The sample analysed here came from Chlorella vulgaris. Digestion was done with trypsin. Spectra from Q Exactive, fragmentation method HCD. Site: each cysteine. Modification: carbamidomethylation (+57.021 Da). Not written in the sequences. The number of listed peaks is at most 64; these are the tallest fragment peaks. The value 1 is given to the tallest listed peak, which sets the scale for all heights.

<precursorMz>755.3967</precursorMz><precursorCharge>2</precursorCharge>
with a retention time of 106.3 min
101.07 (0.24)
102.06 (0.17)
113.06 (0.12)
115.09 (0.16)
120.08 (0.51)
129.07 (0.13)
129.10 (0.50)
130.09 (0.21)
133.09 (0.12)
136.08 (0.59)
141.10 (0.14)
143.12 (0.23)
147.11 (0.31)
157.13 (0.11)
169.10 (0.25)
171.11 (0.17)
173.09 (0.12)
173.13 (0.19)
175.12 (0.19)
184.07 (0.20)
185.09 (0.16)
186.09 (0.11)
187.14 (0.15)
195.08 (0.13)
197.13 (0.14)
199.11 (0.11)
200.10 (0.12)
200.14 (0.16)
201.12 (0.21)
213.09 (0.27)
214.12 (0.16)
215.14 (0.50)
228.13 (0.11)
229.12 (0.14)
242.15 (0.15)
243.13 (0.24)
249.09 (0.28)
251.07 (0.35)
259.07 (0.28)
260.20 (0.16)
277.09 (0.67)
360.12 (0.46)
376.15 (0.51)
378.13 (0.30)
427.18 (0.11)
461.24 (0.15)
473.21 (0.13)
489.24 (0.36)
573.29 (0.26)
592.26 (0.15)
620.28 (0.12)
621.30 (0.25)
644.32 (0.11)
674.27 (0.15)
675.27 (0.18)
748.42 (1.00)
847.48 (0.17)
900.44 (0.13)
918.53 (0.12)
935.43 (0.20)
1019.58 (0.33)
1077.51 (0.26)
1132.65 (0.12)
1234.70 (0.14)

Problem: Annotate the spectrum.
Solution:
- 147.11: y_1 +K
- 260.20: y_2 +L
- 748.42: y_6
- 847.48: y_7 +V
- 918.53: y_8 +A
- 1019.58: y_9 +T
- 1132.65: y_10 +I
- 277.09: b_2 +M[+15.9949]E
- 378.13: b_3 +T
- 592.26: b_5 +IT
- 129.10: y_1-H2O
- 130.09: y_1-NH3
- 213.09: b_2-CH4SO
- 259.07: b_2-H2O
- 360.12: b_3-H2O
- 473.21: b_4-H2O
- 249.09: a_2
- 376.15: internal PYD
- 489.24: internal PYDI
- 102.06: E immonium
- 136.08: Y immonium

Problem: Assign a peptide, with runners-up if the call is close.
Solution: M[+15.9949]ETITAVPYDILK
Probability correct: 99%

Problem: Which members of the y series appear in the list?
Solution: y1, y2, y6, y7, y8, y9 and y10.